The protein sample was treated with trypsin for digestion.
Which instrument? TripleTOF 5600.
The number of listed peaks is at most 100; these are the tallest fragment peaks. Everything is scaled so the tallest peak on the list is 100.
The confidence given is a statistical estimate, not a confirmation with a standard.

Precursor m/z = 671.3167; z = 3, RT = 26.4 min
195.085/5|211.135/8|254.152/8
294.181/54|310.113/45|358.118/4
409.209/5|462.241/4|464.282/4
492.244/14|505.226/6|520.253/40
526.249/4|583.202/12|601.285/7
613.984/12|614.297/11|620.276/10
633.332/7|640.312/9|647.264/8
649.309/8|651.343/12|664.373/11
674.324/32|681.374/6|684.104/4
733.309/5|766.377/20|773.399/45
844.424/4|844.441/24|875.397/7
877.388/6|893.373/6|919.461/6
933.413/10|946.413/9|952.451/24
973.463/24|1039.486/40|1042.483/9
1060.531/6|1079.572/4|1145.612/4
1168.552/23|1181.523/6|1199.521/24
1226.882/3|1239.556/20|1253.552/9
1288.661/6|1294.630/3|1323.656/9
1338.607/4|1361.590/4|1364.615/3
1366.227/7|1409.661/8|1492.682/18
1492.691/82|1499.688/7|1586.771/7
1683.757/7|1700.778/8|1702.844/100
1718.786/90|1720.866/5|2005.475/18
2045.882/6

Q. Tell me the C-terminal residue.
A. Lysine (K).

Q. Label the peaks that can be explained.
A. 294.181: y2 +FK; 409.209: y3 +D; 651.343: y5 +NK; 766.377: y6 +D; 952.451: y7 +W; 1039.486: y8 +S; 1168.552: y9 +E; 1239.556: y10 +A; 620.276: y10++; 1338.607: y11 +V; 1492.691: y13 +PG; 1702.844: y15 +PI; 310.113: b3 +DGH; 520.253: b5 +PI; 674.324: b7 +PG; 773.399: b8 +V; 844.424: b9 +A; 973.463: b10 +E; 1060.531: b11 +S; 1361.590: b13 +WD; 1718.786: b16 +NKD; 933.413: b17++ +F; 633.332: y5-H2O; 195.085: b4-H2O++; 1042.483: b11-H2O; 1586.771: b15-NH3; 1700.778: b16-H2O; 254.152: internal PGV; 464.282: internal PIPGV

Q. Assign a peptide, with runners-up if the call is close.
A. DGHPIPGVAESWDNKDFK - 0.99

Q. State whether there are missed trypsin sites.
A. It contains 1, located after K15.

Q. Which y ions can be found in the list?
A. y2, y3, y5, y6, y7, y8, y9, y10, y11, y13 and y15.

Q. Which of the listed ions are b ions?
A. b3, b5, b7, b8, b9, b10, b11, b13, b16 and b17.